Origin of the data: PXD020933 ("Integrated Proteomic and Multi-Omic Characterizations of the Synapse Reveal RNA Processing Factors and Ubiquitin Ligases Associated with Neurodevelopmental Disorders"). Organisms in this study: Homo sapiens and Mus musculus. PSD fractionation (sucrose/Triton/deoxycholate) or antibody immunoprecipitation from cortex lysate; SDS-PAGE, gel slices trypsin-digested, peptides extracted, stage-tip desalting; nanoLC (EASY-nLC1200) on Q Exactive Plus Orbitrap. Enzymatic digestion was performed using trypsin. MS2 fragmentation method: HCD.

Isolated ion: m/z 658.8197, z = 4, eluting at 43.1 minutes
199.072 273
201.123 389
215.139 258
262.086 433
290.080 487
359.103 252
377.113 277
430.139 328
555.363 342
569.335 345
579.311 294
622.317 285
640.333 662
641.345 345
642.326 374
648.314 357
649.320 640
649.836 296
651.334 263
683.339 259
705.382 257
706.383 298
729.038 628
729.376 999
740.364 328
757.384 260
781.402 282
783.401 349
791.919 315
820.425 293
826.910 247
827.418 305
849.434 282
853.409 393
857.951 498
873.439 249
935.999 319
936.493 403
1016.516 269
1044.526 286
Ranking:
1) C(+57.02)ESAPGC(+57.02)GVWQRPVIDNPNYKGK - 0.90
Mods: carbamidomethylation on C1 and carbamidomethylation on C7
Calculated mass: 2631.2322 Da
Precursor mass error: +6.6 ppm
Intensity explained: 40%
Protein's organism: Homo sapiens
Measured neutral mass: 2631.250 Da
Fragment matches:
- y19+++ isotope, 729.376
- y19+++, 729.038
- y14++, 857.951
- b2+, 290.080
- a2+, 262.086
- y16++ isotope, 936.493
- b4-H2O+, 430.139
- y16++, 935.999
- y6+, 706.383
- y7+, 820.425
- y18++, 1044.526
- y14-NH3++, 849.434
- b3+, 377.113
- b3-H2O+, 359.103